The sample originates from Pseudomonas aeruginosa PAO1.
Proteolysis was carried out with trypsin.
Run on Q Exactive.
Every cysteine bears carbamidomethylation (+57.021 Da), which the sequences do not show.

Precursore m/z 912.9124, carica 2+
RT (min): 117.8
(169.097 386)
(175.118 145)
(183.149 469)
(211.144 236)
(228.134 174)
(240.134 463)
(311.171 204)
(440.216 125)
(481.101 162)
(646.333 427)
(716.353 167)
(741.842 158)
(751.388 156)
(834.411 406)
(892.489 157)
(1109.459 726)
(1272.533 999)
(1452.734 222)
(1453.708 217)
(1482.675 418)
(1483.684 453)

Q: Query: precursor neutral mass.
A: M = (m/z − 1.00728) × 2 = 1823.810 Da.

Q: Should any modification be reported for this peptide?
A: No, none.

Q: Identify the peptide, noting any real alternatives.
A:
* GGLDPIYCDTSPCTLR - 99%

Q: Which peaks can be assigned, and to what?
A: y1 175.118, internal PI-CO 183.149, internal PI 211.144, b3 228.134, b5 440.216, y5 646.333, b7 716.353, y12++ 741.842, y7 834.411, y9 1109.459, y10 1272.533, y12 1482.675, y12 isotope 1483.684